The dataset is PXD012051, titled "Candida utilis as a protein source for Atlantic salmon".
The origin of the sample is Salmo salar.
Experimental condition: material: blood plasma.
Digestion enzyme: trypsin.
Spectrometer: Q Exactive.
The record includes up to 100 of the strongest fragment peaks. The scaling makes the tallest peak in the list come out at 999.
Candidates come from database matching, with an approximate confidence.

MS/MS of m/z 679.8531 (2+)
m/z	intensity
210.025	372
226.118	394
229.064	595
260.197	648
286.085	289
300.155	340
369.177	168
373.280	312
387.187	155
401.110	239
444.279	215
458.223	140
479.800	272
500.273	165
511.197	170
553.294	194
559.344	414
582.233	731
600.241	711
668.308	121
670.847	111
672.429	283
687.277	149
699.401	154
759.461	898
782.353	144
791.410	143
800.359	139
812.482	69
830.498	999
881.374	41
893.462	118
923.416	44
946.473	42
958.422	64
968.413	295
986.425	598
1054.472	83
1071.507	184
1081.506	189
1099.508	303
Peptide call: MN(-nh3)GDKASLGELIK
Posterior probability: 75%
Precursor neutral mass: 1357.692 Da
Fragment annotation:
| m/z | ion |
|---|---|
| 229.06 | b2 |
| 260.20 | y2 |
| 286.09 | b3 |
| 300.16 | int. LGE |
| 373.28 | y3 |
| 387.19 | int. SLGE |
| 401.11 | b4 |
| 479.80 | y9²⁺ |
| 511.20 | b5-H2O |
| 559.34 | y5 |
| 582.23 | b6-H2O |
| 600.24 | b6 |
| 670.85 | p-H2O²⁺ |
| 672.43 | y6 |
| 687.28 | b7 |
| 759.46 | y7 |
| 782.35 | b8-H2O |
| 800.36 | b8 |
| 812.48 | y8-H2O |
| 830.50 | y8 |
| 968.41 | b10-H2O |
| 986.43 | b10 |
| 1071.51 | a11 |
| 1081.51 | b11-H2O |
| 1099.51 | b11 |